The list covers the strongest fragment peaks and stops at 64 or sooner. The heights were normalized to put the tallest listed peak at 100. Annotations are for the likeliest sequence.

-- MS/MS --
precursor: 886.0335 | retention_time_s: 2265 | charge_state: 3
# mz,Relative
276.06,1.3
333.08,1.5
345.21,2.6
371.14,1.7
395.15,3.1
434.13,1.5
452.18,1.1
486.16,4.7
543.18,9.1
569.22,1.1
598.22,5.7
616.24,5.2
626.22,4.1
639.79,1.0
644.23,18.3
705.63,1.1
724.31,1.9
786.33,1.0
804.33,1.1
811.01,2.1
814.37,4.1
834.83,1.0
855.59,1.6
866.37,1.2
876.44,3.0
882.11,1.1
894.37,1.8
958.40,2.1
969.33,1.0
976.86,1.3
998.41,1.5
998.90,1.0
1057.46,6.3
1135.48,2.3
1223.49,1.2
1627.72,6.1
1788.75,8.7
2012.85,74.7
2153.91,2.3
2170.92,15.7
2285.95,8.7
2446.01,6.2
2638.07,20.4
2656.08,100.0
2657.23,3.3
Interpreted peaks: y3 +PTK 345.21; y7 876.44; y11++ 639.79; y14 +PDH 1627.72; y14++ 814.37; y15++ +C[Carbamidomethyl] 894.37; y16++ +Q 958.40; y17 +P 2012.85; y18++ +T 1057.46; y19 +G 2170.92; y20 +D 2285.95; y21 +C[Carbamidomethyl] 2446.01; y21++ 1223.49; b3 +[Gln->pyro-Glu]-QVC[Carbamidomethyl] 371.14; b4 +D 486.16; b5 +G 543.18; b6 +T 644.23; y17-NH3++ 998.41; y19-NH3 2153.91; b6-H2O 626.22; a6 616.24; parent 2656.08; internal C[Carbamidomethyl]D 276.06; internal C[Carbamidomethyl]DGT 434.13; internal PQC[Carbamidomethyl]PD 598.22
Hits:
1. [Gln->pyro-Glu]-QVC[Carbamidomethyl]DGTPQC[Carbamidomethyl]PDHSDEAGC[Carbamidomethyl]WKPTK [confident, 99%]
Elemental formula: C109H162N32O40S3; Monoisotopic mass: 2655.0788 Da; Error: -0.1 ppm; Share of listed intensity explained: 84%; Bonds covered: 11 of 22; Neutral mass: 2655.079 Da; Residues the ladder does not order: Q1-V2, P10-H12, S13-A16, G17-K20, P21-K23

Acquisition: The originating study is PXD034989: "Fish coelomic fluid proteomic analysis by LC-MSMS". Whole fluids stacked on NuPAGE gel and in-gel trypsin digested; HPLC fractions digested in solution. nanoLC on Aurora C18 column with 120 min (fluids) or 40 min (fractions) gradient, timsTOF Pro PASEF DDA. The proteins underwent trypsin digestion. Measurements were performed with timsTOF Pro as the instrument.